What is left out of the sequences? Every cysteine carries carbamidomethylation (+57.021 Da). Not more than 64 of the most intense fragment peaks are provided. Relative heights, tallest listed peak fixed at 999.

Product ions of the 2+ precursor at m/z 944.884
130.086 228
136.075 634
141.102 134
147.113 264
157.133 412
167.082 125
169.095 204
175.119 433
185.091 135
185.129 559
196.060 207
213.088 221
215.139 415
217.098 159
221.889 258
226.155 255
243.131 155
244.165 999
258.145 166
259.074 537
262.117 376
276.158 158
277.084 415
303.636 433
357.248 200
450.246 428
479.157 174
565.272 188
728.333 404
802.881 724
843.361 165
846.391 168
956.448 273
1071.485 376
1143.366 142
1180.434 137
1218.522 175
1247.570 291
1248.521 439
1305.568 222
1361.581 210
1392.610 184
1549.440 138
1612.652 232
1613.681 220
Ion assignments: 136.075 is imm Y, 259.074 is b2-H2O, 175.119 is y1, 450.246 is y3, 277.084 is b2, 728.333 is y5, 1071.485 is y8, 956.448 is y7, 1305.568 is y10, 213.088 is b2-CH4SO, 565.272 is y4, 1392.610 is y11, 1218.522 is y9, 479.157 is b4-H2O, 843.361 is y6
Ranked matches:
* EM(+15.99)YGSSFDLDYDFQR (near certain, 99%)
Molecular formula: C83H113N19O30S
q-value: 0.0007
Source protein: Isoform C1 of Heterogeneous nuclear ribonucleoproteins C1/C2 (HNRNPC, P07910-2)
Taxon: Homo sapiens
Observed mass: 1887.753 Da
Termini: one end was not made by the enzyme

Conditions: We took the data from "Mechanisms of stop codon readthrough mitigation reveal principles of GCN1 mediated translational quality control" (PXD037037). Species listed for the study: Caenorhabditis elegans and Homo sapiens. The protein sample was treated with trypsin for digestion. Which instrument and fragmentation? Q Exactive HF and HCD.